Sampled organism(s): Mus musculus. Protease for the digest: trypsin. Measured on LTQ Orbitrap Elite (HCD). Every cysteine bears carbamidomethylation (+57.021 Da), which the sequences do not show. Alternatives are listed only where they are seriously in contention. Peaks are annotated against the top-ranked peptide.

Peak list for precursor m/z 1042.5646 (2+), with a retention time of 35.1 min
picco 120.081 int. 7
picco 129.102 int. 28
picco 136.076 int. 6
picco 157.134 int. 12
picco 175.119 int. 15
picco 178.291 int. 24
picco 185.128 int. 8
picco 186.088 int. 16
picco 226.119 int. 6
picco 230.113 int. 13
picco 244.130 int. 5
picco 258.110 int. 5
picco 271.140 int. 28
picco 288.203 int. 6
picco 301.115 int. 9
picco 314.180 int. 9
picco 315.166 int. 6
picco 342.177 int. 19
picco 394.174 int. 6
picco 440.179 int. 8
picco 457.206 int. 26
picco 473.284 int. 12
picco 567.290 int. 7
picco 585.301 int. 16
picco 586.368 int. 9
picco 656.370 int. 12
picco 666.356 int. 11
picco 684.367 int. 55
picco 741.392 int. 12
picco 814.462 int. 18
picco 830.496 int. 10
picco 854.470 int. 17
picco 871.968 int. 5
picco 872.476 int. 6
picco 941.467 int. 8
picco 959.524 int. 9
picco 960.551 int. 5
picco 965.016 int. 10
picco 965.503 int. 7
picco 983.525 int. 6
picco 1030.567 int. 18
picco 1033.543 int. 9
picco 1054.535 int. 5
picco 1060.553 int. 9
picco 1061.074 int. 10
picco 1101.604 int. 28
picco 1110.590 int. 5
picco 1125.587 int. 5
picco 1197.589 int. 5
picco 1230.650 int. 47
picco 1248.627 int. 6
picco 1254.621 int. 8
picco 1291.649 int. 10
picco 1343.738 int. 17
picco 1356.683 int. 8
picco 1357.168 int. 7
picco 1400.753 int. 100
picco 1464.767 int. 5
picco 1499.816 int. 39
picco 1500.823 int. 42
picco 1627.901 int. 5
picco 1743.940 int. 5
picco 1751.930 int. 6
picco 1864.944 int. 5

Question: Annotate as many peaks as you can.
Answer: [(129.10, "a_2+"), (157.13, "internal LA-CO"), (175.12, "y_1+"), (185.13, "internal LA"), (186.09, "internal NA"), (244.13, "internal DK"), (271.14, "b_3+"), (288.20, "y_2+"), (301.12, "internal NAD"), (314.18, "a_4+"), (315.17, "internal ADK"), (342.18, "b_4+"), (440.18, "b_5-NH3+"), (457.21, "b_5+"), (473.28, "y_4+"), (567.29, "b_6-H2O+"), (585.30, "b_6+"), (586.37, "y_5+"), (656.37, "a_7+"), (666.36, "b_7-H2O+"), (684.37, "b_7+"), (741.39, "b_8+"), (814.46, "y_15++"), (830.50, "y_7+"), (854.47, "b_9+"), (871.97, "y_16++"), (872.48, "y_16++ isotope"), (959.52, "y_8+"), (965.50, "b_10-H2O+"), (983.53, "b_10+"), (1030.57, "y_9+"), (1033.54, "p-H2O++"), (1054.54, "b_11+"), (1101.60, "y_10+"), (1125.59, "b_12+"), (1230.65, "y_11+"), (1254.62, "b_13+"), (1343.74, "y_12+"), (1400.75, "y_13+"), (1499.82, "y_14+"), (1500.82, "y_14+ isotope"), (1627.90, "y_15+")]

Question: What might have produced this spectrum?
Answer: GVNADKVGIEAAEMLLANLR
Confidence: 0.99
Lower-ranked matches: none

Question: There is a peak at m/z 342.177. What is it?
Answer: m/z 342.177 is due to b_4+, that is, the first 4 residues (GVNA), charge 1+.

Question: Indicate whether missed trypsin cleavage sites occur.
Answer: 1, after K6.

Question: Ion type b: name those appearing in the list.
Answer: b3, b4, b5, b6, b7, b8, b9, b10, b11, b12 and b13.